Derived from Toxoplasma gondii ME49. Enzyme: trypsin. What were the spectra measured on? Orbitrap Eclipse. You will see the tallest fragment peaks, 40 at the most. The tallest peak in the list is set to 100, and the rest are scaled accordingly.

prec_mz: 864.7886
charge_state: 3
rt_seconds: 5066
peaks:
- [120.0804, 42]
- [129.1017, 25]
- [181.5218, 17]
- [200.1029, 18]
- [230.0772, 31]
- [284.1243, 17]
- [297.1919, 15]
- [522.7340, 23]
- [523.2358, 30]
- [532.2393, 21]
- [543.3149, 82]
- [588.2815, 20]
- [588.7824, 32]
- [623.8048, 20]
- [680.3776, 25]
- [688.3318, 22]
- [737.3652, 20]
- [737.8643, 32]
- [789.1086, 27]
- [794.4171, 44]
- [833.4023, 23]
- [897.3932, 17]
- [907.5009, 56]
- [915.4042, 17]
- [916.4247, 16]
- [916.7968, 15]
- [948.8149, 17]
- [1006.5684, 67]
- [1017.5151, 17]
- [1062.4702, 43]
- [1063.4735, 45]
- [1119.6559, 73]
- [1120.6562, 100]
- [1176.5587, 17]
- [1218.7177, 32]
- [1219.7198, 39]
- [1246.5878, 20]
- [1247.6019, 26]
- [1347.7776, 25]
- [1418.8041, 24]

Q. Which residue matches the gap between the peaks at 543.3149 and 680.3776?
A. The distance between the peaks is 137.0627, which fits the residue mass of histidine (H), 137.0589.

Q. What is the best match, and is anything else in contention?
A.
#1 NDPAKGC[+57.0215]ATFLAQVIVLNHPGEIK (confidence 99%)

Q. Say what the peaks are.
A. 120.0804 -> imm. F; 129.1017 -> y1-H2O; 200.1029 -> internal-AQ; 230.0772 -> b2; 284.1243 -> internal-DPA; 297.1919 -> internal-PAK; 522.7340 -> b10-H2O++; 543.3149 -> y5; 588.2815 -> b11++; 623.8048 -> b12++; 680.3776 -> y6; 737.3652 -> b14++; 737.8643 -> b14++ isotope; 794.4171 -> y7; 897.3932 -> b9-H2O; 907.5009 -> y8; 915.4042 -> b9; 1006.5684 -> y9; 1062.4702 -> b10; 1063.4735 -> b10 isotope; 1119.6559 -> y10; 1120.6562 -> y10 isotope; 1218.7177 -> y11; 1219.7198 -> y11 isotope; 1246.5878 -> b12; 1247.6019 -> b12 isotope

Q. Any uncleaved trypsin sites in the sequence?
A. Uncut after K5; total 1.

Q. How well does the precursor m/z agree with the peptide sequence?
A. Theoretical m/z = 864.7916, thus error = -3.5 ppm.

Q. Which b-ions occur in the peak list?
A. b2, b9, b10, b11, b12 and b14.

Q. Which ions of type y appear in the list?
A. y5, y6, y7, y8, y9, y10 and y11.